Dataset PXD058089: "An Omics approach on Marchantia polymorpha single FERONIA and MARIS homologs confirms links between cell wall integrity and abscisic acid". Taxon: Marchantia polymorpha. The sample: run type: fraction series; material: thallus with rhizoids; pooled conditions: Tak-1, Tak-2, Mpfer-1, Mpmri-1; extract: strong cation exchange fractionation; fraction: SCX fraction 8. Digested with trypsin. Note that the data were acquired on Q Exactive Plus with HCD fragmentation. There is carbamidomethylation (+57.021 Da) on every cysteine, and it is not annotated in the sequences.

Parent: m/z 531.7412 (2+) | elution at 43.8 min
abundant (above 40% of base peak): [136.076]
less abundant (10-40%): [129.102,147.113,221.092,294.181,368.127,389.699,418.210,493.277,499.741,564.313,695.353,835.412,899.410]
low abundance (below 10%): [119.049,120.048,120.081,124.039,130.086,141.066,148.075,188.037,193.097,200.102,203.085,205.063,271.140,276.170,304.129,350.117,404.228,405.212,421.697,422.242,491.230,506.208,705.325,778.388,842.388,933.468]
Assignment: YGM[Oxidation]MAAQFK
Confidence in the match: confident
Calculated monoisotopic mass: 1061.4674 Da
Mass error: +0.4 ppm
Share of listed intensity explained: 93%
Backbone bonds with an ion: 8 of 8
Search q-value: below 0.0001
From protein: NAD(P)H dehydrogenase (quinone) (AXG93_4085s1300, A0A176WHV2)
Species: Marchantia polymorpha
Order not fixed by the main ion series: none
Marked peaks: 120.081 = F immonium, 129.102 = y1-H2O+, 130.086 = y1-NH3+, 136.076 = Y immonium, 147.113 = y1+, 193.097 = a2+, 200.102 = int AQ, 203.085 = int MA, 205.063 = int GM[Oxidation], 221.092 = b2+, 271.140 = int AAQ, 276.170 = y2-H2O+, 294.181 = y2+, 304.129 = b3-CH4SO+, 350.117 = b3-H2O+, 368.127 = b3+, 389.699 = y7-CH4SO++, 404.228 = y3-H2O+, 405.212 = y3-NH3+, 418.210 = int AAQF, 421.697 = y7++, 422.242 = y3+, 493.277 = y4+, 499.741 = p-CH4SO++, 506.208 = b5-CH4SO+, 564.313 = y5+, 695.353 = y6+, 778.388 = y7-CH4SO+, 835.412 = y8-CH4SO+, 842.388 = y7+, 899.410 = y8+